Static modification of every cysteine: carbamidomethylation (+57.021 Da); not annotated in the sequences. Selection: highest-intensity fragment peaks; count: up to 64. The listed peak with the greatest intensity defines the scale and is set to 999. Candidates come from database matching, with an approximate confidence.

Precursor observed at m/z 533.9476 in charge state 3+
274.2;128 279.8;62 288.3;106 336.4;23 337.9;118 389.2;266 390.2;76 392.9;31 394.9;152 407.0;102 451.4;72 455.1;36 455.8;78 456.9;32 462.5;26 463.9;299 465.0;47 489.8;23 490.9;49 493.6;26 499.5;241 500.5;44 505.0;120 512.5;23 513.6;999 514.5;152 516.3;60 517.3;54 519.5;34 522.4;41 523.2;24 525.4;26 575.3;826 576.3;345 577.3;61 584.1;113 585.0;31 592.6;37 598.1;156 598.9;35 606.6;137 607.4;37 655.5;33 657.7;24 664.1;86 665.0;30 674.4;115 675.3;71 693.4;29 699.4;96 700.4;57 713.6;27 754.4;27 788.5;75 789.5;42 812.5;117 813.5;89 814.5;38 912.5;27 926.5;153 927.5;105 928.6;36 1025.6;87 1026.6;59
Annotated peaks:
* 274.2 = y2
* 389.2 = y3
* 575.3 = y4
* 288.3 = y4^2
* 674.4 = y5
* 337.9 = y5^2
* 788.5 = y6
* 394.9 = y6^2
* 451.4 = y7^2
* 812.5 = b7
* 407.0 = b7^2
* 926.5 = b8
* 463.9 = b8^2
* 1025.6 = b9
* 513.6 = b9^2
* 606.6 = b10^2
* 664.1 = b11^2
* 699.4 = b6 or y11^2
* 390.2 = y3 13C
* 576.3 = y4 13C
* 789.5 = y6 13C
* 927.5 = b8 13C
* 1026.6 = b9 13C
Best candidate: DSFHVLINVWDVR, probability 0.99
Theoretical neutral mass: 1598.8205 Da
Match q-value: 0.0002
From protein: Eukaryotic translation initiation factor 3 subunit B (CHLRE_03g190100v5, A8IRV6)
Organism: Chlamydomonas reinhardtii

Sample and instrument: Source species: Chlamydomonas reinhardtii. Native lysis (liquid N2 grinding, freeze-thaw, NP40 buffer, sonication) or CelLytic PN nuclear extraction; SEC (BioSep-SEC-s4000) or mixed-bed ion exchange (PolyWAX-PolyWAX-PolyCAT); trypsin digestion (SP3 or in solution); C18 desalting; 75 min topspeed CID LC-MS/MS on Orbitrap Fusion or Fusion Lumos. Recorded for this sample: run type: fraction series; strain: UTEX 2337 (cell wall-less); material: whole cells; extract: nuclear extract (CelLytic PN kit); method: size exclusion fractionation (BioSep-SEC-s4000), Orbitrap Fusion; fraction: 27. The digestion used trypsin. Low-resolution MS/MS; allow 0.5 m/z on fragment masses.